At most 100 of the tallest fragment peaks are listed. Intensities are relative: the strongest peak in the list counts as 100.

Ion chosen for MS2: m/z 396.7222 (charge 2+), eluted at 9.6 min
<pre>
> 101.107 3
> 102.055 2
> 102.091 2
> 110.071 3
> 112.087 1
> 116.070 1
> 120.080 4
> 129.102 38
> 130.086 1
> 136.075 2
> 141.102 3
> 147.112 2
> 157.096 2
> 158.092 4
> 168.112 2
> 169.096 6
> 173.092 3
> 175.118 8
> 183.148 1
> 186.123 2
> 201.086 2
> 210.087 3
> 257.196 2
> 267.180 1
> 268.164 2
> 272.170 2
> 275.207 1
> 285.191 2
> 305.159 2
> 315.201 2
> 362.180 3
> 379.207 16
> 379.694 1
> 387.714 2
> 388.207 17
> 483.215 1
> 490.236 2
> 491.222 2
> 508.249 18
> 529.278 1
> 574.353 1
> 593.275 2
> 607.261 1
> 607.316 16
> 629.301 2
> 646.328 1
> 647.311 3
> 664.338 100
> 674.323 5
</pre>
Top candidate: KGVEGFR (99%)
Modifications: none; Elemental formula: C35H57N11O10; Intensity explained: 86%; Bonds covered: 5 of 6; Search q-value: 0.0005; Source protein: Neutral and basic amino acid transport protein rBAT-like (LOC116304662, A0A6P8ITS1); Measured neutral mass: 791.430 Da; Specificity: one end was not made by the enzyme; Order taken from the database: G5-F6
Peak identities:
101.107  a1
102.055  imm(E)
112.087  imm(R-NH3)
120.080  imm(F)
129.102  GV-CO internal
157.096  GV internal
158.092  y1-NH3
168.112  b2-H2O
169.096  b2-NH3
175.118  y1
186.123  b2
257.196  a3
267.180  b3-H2O
268.164  b3-NH3
285.191  b3
305.159  y2-NH3
362.180  y3-NH3
379.207  y3
387.714  p-H2O^2
388.207  p-NH3^2
490.236  y4-H2O
491.222  y4-NH3
508.249  y4
607.316  y5
646.328  y6-H2O
647.311  y6-NH3
664.338  y6

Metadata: Source species: Actinia fragacea. Experimental condition: extract: SDT buffer protein extract, trypsin digest. Protease used: trypsin. The spectra were recorded on Q Exactive HF.